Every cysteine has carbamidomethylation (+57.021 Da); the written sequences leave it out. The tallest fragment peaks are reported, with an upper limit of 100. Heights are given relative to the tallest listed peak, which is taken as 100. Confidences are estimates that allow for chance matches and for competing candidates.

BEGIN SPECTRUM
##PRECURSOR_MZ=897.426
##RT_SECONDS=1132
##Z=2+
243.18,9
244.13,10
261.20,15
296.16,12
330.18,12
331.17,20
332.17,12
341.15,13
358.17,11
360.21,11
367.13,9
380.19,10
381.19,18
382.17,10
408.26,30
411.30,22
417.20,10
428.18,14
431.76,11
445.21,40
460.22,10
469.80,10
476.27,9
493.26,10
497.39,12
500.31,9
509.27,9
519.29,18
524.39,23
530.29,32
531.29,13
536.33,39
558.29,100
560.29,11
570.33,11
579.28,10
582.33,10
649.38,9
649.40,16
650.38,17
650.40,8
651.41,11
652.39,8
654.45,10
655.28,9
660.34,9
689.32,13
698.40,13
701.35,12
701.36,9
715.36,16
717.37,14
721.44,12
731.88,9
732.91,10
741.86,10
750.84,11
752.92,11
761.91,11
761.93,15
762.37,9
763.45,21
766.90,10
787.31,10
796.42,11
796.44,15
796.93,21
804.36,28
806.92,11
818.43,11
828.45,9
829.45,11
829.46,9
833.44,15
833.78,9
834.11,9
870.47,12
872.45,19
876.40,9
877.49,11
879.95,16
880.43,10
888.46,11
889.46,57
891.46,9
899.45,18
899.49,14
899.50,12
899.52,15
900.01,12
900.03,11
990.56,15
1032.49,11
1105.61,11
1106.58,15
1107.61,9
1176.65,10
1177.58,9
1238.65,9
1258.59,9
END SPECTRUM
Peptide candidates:
1) SDQNLMDLNNIQFNK 99%
Mods: none; Formula: C75H120N22O27S; Monoisotopic mass: 1792.8414 Da; Backbone bonds with an ion: 12 of 14; Taxon: Saccharomyces cerevisiae; Neutral mass: 1792.837 Da
Annotation: 243.18 = y2-H2O, 244.13 = y2-NH3, 261.20 = y2, 331.17 = b3, 408.26 = y3, 417.20 = a4, 428.18 = b4-NH3, 445.21 = b4, 519.29 = y4-NH3, 530.29 = a5, 536.33 = y4, 558.29 = b5, 649.40 = y5, 689.32 = b6, 763.45 = y6, 787.31 = b7-NH3, 796.44 = y13(2+), 804.36 = b7, 877.49 = y7, 888.46 = prec-H2O(2+), 899.45 = b8-H2O, 990.56 = y8, 1105.61 = y9, 1258.59 = b11

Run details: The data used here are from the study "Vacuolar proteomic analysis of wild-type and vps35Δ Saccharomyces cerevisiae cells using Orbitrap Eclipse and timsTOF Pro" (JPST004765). The biological source of the sample is Saccharomyces cerevisiae. Vacuoles isolated from stationary-phase yeast cells; label-free LC-MS/MS acquired on Orbitrap Eclipse and timsTOF Pro for cross-validation. Recorded for this sample: strain: BY4741; material: isolated vacuoles; genotype: vps35 deletion; time: stationary phase. Protease for the digest: trypsin. Expect fragment mass errors of up to 0.5 m/z.